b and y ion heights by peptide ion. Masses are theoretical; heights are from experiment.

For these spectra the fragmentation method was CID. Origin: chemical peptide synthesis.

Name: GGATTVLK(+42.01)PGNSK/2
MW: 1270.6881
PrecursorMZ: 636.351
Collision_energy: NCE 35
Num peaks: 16
234.1448 2 y2
287.1350 2 b4
388.1827 2 b5
434.2504 3 b9++
487.2511 12 b6
502.2620 100 y5
543.8113 3 y10++
579.3299 2 y11++
600.3351 16 b7
672.3675 35 y6
770.4407 54 b8
785.4516 47 y7
884.5200 9 y8
985.5677 5 y9
1038.5579 6 b11
1125.5898 1 b12

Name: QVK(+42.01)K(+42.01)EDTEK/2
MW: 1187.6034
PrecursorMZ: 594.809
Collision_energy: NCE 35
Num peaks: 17
228.1343 6 b2
276.1554 4 y2
377.2031 21 y3
398.2398 32 b3
481.2455 86 y7++
492.2300 45 y4
521.7562 1 b8++
530.7797 2 y8++
568.3453 7 b4
621.2726 94 y5
697.3879 4 b5
791.3781 100 y6
812.4149 5 b6
913.4625 2 b7
961.4836 29 y7
1042.5051 4 b8
1060.5521 1 y8

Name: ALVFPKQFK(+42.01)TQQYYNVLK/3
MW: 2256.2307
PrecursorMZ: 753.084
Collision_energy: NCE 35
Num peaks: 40
260.1969 8 y2
284.1969 13 b3
318.6894 1 y5++
359.2653 4 y3
392.7394 1 b7++
400.2211 2 y6++
431.2653 10 b4
464.2504 9 y7++
466.2737 5 b8++
473.3082 10 y4
528.3181 12 b5
551.3264 19 b9++
578.8035 19 y9++
601.8502 14 b10++
636.3715 23 y5
656.4130 15 b6
663.8563 6 y10++
665.8795 19 b11++
729.9088 37 b12++
737.3904 37 y11++
784.4716 11 b7
799.4349 30 y6
801.4197 7 y12++
811.4405 20 b13++
865.4672 9 y13++
892.9722 20 b14++
913.9936 46 y14++
927.4935 37 y7
931.5400 9 b8
949.9936 37 b15++
987.5278 73 y15++
999.5278 32 b16++
1037.0620 100 y16++
1055.5520 52 y8
1056.0698 29 b17++
1093.6040 5 y17++
1101.6455 12 b9
1156.5997 13 y9
1202.6932 6 b10
1330.7518 8 b11

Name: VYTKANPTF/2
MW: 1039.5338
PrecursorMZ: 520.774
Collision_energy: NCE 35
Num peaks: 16
166.0863 10 y1
263.1390 34 b2
267.1339 3 y2
364.1867 44 y3
387.7109 3 b7++
438.2347 82 b8++
471.2400 3 y8++
478.2296 6 y4
492.2816 2 b4
549.2667 2 y5
563.3188 5 b5
677.3617 47 y6
774.4145 3 b7
778.4094 100 y7
875.4622 28 b8
941.4727 6 y8

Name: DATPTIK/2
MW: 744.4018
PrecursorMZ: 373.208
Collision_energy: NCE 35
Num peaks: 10
147.1128 3 y1
187.0713 36 b2
229.6523 1 y4++
260.1969 4 y2
280.1761 4 y5++
288.1190 23 b3
361.2445 22 y3
458.2973 60 y4
559.3450 100 y5
599.3035 1 b6

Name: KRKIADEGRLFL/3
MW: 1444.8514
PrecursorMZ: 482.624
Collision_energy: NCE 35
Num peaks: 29
207.1528 4 b3++
263.6948 5 b4++
279.1703 10 y2
285.2033 14 b2
299.2134 30 b5++
303.1921 3 y5++
356.7269 100 b6++
367.7134 9 y6++
392.2544 3 y3
413.2983 9 b3
421.2481 38 b7++
425.2269 6 y7++
449.7589 5 b8++
460.7455 8 y8++
517.2875 3 y9++
526.3824 9 b4
527.8094 6 b9++
548.3555 4 y4
581.3350 10 y10++
584.3515 27 b10++
597.4195 9 b5
605.3770 73 y5
657.8857 96 b11++
659.3855 27 y11++
712.4464 9 b6
734.4196 83 y6
841.4890 1 b7
849.4465 27 y7
920.4836 8 y8

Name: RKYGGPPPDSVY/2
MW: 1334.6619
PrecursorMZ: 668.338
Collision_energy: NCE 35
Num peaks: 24
281.1496 2 y2
285.2033 3 b2
330.1848 2 b6++
368.1816 2 y3
378.7112 8 b7++
427.2376 4 b8++
448.2667 8 b3
484.7511 94 b9++
505.2881 6 b4
528.2671 20 b10++
562.3096 21 b5
577.8013 100 b11++
580.2613 5 y5
659.3624 28 b6
677.3141 9 y6
756.4152 20 b7
774.3668 18 y7
831.3883 2 y8
853.4679 3 b8
888.4098 4 y9
968.4948 25 b9
1051.4731 2 y10
1055.5269 4 b10
1154.5953 2 b11

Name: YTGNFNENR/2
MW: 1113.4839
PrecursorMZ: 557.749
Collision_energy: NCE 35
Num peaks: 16
175.1190 2 y1
265.1183 22 b2
266.6273 2 y4++
289.1619 11 y2
418.2045 11 y3
425.6937 5 y7++
436.1827 7 b4
476.2176 20 y8++
532.2474 41 y4
583.2511 6 b5
679.3158 25 y5
697.2940 2 b6
793.3588 10 y6
826.3366 3 b7
850.3802 100 y7
951.4279 9 y8

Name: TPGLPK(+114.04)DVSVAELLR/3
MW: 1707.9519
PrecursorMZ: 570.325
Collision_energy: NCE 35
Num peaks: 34
175.1190 2 y1
199.1077 4 b2
256.1292 6 b3
288.2030 9 y2
301.1870 2 y5++
350.7213 15 y6++
354.7056 2 b6++
369.2133 34 b4
394.2372 3 y7++
401.2871 14 y3
412.2191 4 b7++
443.7715 6 y8++
461.7533 20 b8++
466.2660 2 b5
505.2693 12 b9++
530.3297 39 y4
554.8035 32 b10++
590.3220 7 b11++
601.3668 87 y5
654.8433 7 b12++
670.8802 100 y11++
700.4352 26 y6
708.4039 5 b6
711.3854 10 b13++
727.4223 2 y12++
755.9330 17 y13++
767.9274 3 b14++
787.4672 38 y7
804.4594 2 y14++
823.4308 8 b7
886.5356 2 y8
922.4993 9 b8
1001.5626 2 y9
1009.5313 3 b9

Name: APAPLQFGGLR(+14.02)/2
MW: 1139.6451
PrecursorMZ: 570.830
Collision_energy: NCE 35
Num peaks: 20
169.0972 5 b2
189.1346 2 y1
240.1343 13 b3
282.1686 1 y5++
337.1870 2 b4
359.2401 2 y3
402.7400 2 y7++
416.2616 14 y4
450.2711 4 b5
451.2664 100 y8++
486.7849 55 y9++
535.3113 33 y10++
563.3300 23 y5
578.3297 2 b6
691.3886 22 y6
725.3981 4 b7
804.4727 8 y7
901.5254 78 y8
952.5251 2 b10
972.5625 22 y9

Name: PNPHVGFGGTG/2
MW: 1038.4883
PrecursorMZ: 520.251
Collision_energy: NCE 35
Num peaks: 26
177.0870 4 y2
212.1030 39 b2
234.1084 3 y3
273.1452 21 b5++
291.1299 5 y4
301.6559 3 b6++
309.1557 2 b3
366.1772 3 y8++
375.1901 4 b7++
403.7008 10 b8++
414.7036 15 y9++
432.2116 17 b9++
438.1983 16 y5
446.2146 48 b4
471.7250 13 y10++
482.7354 99 b10++
495.2198 60 y6
545.2831 59 b5
594.2882 41 y7
602.3045 15 b6
731.3471 5 y8
749.3729 36 b7
806.3944 16 b8
828.3999 100 y9
863.4158 11 b9
942.4428 8 y10